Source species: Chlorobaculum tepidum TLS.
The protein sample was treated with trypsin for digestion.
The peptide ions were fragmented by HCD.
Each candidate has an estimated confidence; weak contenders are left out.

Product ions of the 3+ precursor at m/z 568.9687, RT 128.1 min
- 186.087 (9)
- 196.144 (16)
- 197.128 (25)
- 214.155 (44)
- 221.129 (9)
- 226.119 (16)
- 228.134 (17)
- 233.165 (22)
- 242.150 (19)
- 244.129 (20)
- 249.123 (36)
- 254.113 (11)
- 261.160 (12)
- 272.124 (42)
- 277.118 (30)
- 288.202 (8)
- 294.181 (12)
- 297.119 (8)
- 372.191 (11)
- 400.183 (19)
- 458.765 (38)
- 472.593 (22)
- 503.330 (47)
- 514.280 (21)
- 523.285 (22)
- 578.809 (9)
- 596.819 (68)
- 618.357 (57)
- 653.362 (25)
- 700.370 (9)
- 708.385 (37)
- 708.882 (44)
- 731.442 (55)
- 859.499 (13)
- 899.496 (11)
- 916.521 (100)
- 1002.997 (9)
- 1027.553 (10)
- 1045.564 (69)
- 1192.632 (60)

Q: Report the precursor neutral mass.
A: 1703.884 Da. Working: subtract the proton mass 1.00728 from the m/z, then multiply by 3.

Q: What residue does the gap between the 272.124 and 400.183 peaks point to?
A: It works out to 128.059, which fits glutamine (Q) (residue mass 128.059).

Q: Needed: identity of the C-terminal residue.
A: That is arginine (R).

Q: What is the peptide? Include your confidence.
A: DGVQIFEGQLDSLKR - 99%

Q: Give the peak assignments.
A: 916.521 [y8]; 1045.564 [y9]; 596.819 [y10++]; 1192.632 [y10]; 618.357 [y5]; 731.442 [y6]; 503.330 [y4]; 708.882 [y12-NH3++]; 214.155 [int(QI-CO)]; 272.124 [b3]; 458.765 [y8++]; 708.385 [y12-H2O++]; 249.123 [int(FE-CO)]; 277.118 [int(FE)]; 653.362 [y11++]; 233.165 [int(IF-CO)]; 523.285 [y9++]; 514.280 [y9-H2O++]; 244.129 [a3]; 400.183 [b4]; 242.150 [int(QI)]; 228.134 [int(VQ)]; 859.499 [y7]; 261.160 [int(IF)]; 254.113 [b3-H2O]; 899.496 [y8-NH3]; 1027.553 [y9-H2O]; 186.087 [int(GQ)]

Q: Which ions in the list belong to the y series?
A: y4, y5, y6, y7, y8, y9, y10 and y11.

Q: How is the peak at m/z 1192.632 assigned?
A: It is y10 at m/z 1192.632: the last 10 residues (FEGQLDSLKR), charge 1+.